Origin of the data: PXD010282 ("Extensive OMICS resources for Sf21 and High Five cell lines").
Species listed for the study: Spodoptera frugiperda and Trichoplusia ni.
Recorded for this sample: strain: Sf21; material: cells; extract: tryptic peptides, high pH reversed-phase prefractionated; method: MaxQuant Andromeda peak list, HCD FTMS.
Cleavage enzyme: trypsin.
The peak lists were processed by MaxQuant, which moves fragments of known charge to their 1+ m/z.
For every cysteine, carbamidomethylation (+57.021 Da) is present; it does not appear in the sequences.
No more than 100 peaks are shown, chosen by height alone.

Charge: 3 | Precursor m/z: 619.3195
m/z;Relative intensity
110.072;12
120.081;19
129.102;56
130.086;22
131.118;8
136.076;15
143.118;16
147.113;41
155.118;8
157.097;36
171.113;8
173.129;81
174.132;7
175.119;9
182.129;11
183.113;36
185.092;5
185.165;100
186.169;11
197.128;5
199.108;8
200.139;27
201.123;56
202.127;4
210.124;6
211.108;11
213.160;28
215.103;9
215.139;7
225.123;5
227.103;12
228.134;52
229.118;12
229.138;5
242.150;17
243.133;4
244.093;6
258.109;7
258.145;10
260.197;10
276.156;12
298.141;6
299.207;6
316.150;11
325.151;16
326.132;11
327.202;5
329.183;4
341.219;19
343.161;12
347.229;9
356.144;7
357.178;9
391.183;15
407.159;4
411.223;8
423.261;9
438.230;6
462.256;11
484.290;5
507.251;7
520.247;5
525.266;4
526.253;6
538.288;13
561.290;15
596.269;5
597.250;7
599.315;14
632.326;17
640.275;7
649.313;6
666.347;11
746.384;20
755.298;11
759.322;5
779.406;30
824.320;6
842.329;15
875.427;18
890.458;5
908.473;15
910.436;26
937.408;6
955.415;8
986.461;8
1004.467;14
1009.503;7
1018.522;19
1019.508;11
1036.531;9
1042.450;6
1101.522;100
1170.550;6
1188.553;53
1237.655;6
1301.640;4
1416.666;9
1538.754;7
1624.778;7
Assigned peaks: [(110.072, "Imm-H"), (120.081, "Imm-F"), (129.102, "y1-H2O"), (130.086, "y1-NH3"), (147.113, "y1"), (185.165, "a2"), (186.169, "a2 isotope"), (213.160, "b2"), (260.197, "y2"), (298.141, "int DIS-H2O"), (316.150, "int DIS"), (341.219, "b3"), (343.161, "int QVD"), (347.229, "y3"), (356.144, "int PEE"), (423.261, "b4-NH3"), (462.256, "y4"), (538.288, "b5-NH3"), (599.315, "y5"), (640.275, "int PEEFH"), (746.384, "y6"), (755.298, "int PEEFHN[Deamidated]"), (875.427, "y7"), (986.461, "y8-H2O"), (1004.467, "y8"), (1101.522, "y9"), (1170.550, "y10-H2O"), (1188.553, "y10"), (1301.640, "y11"), (1416.666, "y12")]
Top hit: VIQVDISPEEFHN[Deamidated]SIK [high, 99%]
Elemental formula: C83H130N20O28; Backbone bonds with an ion: 14 of 15; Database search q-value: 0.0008